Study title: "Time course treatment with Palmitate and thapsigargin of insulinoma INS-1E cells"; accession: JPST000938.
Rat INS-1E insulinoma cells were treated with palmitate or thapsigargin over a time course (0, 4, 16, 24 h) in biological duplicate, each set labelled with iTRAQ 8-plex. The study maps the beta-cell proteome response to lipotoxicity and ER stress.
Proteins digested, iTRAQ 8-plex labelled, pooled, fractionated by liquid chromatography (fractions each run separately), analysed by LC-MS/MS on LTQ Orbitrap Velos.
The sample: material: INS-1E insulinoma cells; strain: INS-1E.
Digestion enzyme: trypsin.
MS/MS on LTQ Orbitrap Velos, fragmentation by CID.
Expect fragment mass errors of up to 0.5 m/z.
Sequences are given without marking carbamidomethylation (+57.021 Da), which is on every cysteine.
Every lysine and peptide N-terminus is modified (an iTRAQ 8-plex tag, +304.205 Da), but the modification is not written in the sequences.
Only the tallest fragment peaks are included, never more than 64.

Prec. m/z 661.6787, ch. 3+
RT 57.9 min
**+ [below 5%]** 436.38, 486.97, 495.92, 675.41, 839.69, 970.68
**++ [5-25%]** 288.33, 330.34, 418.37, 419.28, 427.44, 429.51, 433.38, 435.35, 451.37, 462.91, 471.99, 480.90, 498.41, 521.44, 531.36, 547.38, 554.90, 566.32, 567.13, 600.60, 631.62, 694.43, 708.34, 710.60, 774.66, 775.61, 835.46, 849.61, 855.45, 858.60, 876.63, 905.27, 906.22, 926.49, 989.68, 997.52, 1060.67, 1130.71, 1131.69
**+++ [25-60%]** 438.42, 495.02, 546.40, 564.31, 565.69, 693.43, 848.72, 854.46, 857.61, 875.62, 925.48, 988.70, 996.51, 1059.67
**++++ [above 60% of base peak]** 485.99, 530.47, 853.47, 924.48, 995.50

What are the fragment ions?
530.47 [b7^2], 853.47 [y6], 924.48 [y7], 995.50 [y8], 495.02 [b6^2], 693.43 [y5], 875.62 [b5], 564.31 [y4], 565.69 [b8^2], 988.70 [b6], 857.61 [b5-18], 996.51 [y8 isotope], 925.48 [y7 isotope], 854.46 [y6 isotope], 848.72 [b12^2], 1059.67 [b7], 546.40 [b2 or y4-18], 435.35 [y3], 905.27 [b13^2], 427.44 [y6^2], 1130.71 [b8], 498.41 [y8^2], 462.91 [y7^2], 433.38 [b1], 876.63 [b5 isotope], 989.68 [b6 isotope], 694.43 [y5 isotope], 288.33 [y2], 1060.67 [b7 isotope], 1131.69 [b8 isotope], 521.44 [b7-18^2], 554.90 [y9^2], 835.46 [y6-18], 631.62 [a3], 330.34 [b3^2], 436.38 [y3 isotope], 970.68 [b6-18], 839.69 [b12-18^2], 675.41 [y5-18]

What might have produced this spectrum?
QLLDTIAACEEM(+15.99)LR (confidence 0.99)

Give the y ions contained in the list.
y2, y3, y4, y5, y6, y7, y8 and y9.